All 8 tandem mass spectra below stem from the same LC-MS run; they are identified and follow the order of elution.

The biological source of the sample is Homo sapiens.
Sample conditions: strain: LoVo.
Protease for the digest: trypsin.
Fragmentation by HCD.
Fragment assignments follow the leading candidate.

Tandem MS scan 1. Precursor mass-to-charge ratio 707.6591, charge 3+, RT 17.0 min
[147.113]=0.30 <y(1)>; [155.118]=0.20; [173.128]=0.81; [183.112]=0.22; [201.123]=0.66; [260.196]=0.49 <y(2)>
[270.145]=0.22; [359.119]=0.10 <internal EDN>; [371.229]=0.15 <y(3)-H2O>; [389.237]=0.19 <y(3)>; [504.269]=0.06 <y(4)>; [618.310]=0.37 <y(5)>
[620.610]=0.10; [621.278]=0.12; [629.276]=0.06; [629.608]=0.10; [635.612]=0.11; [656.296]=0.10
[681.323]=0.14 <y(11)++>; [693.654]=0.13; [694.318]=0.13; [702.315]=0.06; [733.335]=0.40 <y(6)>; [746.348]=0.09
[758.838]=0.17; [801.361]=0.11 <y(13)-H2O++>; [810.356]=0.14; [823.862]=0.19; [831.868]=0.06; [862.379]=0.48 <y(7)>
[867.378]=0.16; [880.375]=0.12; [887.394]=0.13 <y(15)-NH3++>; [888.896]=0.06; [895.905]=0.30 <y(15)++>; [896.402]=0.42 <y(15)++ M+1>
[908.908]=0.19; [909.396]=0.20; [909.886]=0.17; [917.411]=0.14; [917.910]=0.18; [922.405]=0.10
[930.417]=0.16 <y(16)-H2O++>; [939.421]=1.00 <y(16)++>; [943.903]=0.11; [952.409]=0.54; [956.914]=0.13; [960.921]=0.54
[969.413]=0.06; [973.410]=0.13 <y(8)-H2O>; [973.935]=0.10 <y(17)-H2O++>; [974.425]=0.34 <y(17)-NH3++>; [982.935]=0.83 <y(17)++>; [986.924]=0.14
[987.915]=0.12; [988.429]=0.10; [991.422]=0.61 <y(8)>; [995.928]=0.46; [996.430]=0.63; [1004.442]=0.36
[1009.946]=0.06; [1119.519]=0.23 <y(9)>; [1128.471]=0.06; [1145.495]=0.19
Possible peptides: {"[+43.0058]-LSSGNEENKKEEDNDEIK": "85%", "LSSGNEENK[+43.0058]KEEDNDEIK": "10%"}
Positional isomers that this scan does not fully resolve.
Chemical formula: C84H137N25O39
Matched intensity: 45%
Bond coverage: 13 of 17
Organism: Homo sapiens

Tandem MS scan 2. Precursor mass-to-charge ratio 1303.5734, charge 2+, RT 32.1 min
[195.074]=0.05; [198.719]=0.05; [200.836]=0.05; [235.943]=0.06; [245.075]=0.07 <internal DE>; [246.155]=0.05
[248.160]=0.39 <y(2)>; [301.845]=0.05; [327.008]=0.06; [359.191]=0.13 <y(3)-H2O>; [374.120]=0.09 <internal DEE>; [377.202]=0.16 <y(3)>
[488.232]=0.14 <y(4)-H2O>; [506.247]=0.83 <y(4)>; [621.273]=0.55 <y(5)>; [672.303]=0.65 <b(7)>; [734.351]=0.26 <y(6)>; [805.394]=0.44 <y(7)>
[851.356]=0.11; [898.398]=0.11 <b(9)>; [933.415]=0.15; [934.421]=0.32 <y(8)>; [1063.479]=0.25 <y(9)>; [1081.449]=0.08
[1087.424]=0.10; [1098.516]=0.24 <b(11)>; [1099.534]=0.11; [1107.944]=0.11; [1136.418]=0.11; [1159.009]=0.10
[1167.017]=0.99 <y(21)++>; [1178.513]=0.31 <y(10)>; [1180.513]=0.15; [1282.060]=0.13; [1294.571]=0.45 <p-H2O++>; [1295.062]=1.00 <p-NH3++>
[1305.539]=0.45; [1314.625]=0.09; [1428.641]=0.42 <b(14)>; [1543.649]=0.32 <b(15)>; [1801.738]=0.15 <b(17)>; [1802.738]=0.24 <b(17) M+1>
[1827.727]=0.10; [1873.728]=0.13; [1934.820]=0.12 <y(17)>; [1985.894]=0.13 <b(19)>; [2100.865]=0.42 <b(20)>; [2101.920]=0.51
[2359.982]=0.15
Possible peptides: {"ASN[+0.9840]GNARPETVTNDDEEALDEETK": "98%"}
Chemical formula: C103H164N30O49
Matched intensity: 76%
Bond coverage: 13 of 23
Organism: Homo sapiens

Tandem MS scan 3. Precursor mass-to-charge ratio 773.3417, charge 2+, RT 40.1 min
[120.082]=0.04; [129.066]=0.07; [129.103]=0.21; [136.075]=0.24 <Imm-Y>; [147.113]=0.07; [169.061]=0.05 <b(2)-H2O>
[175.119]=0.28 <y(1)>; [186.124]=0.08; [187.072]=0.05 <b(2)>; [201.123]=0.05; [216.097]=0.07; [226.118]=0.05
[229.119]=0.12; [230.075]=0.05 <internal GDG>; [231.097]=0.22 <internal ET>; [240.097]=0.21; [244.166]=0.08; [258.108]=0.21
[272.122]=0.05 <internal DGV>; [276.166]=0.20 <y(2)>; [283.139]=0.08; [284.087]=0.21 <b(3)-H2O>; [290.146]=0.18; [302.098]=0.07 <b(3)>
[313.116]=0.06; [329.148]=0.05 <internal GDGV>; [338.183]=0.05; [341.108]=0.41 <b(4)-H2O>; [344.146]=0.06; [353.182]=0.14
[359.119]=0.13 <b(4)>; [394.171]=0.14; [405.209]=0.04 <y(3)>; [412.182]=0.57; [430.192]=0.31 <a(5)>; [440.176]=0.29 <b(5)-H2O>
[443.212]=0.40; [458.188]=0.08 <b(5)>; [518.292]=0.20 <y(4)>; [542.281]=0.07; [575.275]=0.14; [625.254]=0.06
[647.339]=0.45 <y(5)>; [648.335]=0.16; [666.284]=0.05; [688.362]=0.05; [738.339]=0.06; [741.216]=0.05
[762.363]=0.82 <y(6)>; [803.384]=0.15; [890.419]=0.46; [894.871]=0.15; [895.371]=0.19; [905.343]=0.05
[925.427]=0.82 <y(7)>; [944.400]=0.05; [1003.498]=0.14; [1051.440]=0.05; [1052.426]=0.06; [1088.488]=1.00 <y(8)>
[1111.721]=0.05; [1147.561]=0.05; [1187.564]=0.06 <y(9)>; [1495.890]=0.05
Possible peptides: {"EGDGVYYN[+0.9840]ELETR": "99%"}
Chemical formula: C66H96N16O27
Matched intensity: 55%
Bond coverage: 11 of 12
Organism: Homo sapiens

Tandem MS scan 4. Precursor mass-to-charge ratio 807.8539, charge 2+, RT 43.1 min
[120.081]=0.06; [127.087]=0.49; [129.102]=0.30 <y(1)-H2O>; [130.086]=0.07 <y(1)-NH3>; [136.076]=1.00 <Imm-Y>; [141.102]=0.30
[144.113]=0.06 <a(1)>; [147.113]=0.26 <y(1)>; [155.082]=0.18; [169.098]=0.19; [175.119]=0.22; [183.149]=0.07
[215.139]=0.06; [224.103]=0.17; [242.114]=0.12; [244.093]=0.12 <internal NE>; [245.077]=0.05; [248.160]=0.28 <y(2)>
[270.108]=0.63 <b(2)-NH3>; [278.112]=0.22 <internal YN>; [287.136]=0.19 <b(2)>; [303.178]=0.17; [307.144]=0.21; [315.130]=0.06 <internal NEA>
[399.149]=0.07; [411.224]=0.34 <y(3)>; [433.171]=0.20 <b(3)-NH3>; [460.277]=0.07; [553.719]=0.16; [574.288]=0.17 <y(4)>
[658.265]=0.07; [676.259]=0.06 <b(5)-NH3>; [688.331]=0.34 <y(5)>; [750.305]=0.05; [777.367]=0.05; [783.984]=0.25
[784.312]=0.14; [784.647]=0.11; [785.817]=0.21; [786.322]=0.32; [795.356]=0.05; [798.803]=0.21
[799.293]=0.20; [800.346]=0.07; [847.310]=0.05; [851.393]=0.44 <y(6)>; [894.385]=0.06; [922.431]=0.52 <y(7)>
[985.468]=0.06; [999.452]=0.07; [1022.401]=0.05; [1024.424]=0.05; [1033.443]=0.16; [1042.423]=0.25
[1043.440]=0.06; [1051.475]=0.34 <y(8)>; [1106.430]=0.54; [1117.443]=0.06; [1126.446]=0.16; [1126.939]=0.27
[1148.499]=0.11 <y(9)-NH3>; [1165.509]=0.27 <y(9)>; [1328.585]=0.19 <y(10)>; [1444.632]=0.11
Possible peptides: {"[+43.0058]-KDYNEAYNYYTK": "90%"}
Chemical formula: C73H99N17O25
Matched intensity: 49%
Bond coverage: 10 of 11
Organism: Homo sapiens

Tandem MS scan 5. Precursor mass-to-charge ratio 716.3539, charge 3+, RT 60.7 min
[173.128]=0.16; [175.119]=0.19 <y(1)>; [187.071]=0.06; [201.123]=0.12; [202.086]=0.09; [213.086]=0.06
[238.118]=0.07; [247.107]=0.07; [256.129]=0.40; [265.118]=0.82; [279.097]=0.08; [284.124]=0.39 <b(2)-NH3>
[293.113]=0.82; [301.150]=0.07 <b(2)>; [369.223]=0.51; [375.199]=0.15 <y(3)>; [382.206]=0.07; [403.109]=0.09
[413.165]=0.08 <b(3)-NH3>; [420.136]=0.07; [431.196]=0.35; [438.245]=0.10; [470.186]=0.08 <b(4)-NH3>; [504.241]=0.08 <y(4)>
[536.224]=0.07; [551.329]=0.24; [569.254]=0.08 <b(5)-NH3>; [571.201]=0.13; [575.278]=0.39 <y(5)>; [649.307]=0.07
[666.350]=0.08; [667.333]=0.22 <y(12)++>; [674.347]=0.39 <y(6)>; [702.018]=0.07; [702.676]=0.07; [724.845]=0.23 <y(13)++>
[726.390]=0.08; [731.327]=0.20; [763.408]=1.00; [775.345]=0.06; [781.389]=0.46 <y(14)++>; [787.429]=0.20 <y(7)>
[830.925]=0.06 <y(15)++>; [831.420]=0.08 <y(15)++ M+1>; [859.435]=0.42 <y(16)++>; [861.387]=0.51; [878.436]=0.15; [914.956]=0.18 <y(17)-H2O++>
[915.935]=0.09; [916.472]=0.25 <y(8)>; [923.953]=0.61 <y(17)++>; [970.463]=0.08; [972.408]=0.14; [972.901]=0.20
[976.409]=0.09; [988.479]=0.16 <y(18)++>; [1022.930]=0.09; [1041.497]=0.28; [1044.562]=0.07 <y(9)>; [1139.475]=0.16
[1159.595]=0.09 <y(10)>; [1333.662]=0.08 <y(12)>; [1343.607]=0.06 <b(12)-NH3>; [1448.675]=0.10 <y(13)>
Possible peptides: {"[+43.0058]-KEEGVIDSSDKEIVAEAER": "99%"}
Chemical formula: C88H147N25O37
Matched intensity: 40%
Bond coverage: 16 of 18
Organism: Homo sapiens

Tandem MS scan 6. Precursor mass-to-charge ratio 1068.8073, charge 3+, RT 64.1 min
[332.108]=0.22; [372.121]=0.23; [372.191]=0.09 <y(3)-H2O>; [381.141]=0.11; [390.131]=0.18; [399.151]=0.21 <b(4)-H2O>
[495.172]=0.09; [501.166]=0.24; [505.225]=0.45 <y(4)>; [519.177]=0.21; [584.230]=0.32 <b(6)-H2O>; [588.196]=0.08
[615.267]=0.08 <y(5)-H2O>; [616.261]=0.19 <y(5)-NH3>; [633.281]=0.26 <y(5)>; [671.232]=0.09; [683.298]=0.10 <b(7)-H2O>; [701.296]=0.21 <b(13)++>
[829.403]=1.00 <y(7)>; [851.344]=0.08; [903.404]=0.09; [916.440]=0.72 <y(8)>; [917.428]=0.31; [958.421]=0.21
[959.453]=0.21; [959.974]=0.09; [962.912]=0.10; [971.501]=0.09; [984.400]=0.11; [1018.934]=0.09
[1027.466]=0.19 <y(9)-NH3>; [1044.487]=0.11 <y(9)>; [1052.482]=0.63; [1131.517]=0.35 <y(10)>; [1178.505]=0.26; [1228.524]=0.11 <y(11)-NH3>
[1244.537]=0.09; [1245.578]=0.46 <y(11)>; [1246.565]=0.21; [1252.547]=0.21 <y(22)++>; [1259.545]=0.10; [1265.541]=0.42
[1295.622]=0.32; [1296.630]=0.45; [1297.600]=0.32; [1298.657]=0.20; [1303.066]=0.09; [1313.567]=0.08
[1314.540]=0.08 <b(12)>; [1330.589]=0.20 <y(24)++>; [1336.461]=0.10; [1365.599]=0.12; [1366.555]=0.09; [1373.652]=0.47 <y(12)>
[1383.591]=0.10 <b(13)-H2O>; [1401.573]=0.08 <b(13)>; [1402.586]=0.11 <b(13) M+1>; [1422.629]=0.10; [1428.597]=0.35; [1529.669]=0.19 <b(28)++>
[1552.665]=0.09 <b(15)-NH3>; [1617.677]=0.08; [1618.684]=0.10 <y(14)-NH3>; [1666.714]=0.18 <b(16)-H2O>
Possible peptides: {"EGETQGVAFEHESPADFQNSQSPVQDQDK": "90%"}
Chemical formula: C134H198N38O54
Matched intensity: 49%
Bond coverage: 13 of 28
Organism: Homo sapiens

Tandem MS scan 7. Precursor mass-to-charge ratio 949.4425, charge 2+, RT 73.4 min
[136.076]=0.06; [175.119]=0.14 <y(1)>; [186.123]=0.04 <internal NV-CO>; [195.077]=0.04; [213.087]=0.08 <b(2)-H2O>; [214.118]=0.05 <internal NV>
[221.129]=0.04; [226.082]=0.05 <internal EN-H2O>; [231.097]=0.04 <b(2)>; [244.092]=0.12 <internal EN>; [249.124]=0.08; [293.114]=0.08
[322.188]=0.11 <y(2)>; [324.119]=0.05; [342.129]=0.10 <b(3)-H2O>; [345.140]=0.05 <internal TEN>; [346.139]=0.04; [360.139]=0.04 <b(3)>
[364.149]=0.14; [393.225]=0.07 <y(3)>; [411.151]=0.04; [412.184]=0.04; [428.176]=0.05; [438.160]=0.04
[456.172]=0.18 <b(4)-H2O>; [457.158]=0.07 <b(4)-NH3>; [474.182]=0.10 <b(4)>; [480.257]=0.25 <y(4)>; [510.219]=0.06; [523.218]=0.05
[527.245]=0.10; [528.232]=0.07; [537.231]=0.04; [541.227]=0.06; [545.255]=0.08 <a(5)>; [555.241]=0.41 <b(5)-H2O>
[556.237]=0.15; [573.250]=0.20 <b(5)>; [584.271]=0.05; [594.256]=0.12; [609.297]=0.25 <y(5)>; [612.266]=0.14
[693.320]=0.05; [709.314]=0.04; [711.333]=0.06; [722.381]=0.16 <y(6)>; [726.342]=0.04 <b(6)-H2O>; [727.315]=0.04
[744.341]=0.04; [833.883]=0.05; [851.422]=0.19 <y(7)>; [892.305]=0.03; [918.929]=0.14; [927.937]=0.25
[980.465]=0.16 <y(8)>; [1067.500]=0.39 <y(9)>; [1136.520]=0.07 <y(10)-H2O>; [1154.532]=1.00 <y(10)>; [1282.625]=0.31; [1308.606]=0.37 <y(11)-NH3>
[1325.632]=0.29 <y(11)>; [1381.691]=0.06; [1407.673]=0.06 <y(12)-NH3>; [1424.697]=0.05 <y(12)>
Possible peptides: {"ETENVK[+43.0058]SSEEIESAFR": "99%"}
Chemical formula: C78H124N22O33
Matched intensity: 66%
Bond coverage: 14 of 15
Organism: Homo sapiens

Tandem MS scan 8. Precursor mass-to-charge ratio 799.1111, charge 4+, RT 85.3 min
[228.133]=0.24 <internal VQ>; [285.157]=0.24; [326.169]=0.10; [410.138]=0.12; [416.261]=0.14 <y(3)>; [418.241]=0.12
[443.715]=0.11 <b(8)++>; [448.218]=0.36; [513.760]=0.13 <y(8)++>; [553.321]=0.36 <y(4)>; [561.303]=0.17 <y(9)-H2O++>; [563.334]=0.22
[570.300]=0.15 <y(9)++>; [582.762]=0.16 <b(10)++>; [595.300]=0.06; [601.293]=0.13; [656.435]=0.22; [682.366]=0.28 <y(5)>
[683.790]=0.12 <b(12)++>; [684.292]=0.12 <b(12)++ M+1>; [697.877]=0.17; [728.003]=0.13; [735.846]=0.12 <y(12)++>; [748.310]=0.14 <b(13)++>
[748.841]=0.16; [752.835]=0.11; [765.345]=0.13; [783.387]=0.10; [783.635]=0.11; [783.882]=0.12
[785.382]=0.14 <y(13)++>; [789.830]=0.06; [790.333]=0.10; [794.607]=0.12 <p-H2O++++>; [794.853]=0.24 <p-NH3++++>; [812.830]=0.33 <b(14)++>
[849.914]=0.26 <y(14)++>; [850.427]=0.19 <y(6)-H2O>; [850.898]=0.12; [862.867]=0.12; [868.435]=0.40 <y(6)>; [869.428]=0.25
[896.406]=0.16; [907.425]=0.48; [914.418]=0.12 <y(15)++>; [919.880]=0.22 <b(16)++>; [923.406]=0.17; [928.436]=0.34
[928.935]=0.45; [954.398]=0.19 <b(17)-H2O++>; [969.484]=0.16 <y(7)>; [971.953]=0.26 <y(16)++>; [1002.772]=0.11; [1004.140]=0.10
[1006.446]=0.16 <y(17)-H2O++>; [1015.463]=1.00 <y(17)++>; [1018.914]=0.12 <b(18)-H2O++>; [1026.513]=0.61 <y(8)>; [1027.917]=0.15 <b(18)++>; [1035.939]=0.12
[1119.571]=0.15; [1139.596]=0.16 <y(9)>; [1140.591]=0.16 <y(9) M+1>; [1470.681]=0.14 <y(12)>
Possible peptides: {"AVQQHQHGYDSDEEVDSELGTWEHQLR": "99%"}
Chemical formula: C135H197N41O50
Matched intensity: 58%
Bond coverage: 15 of 26
Organism: Homo sapiens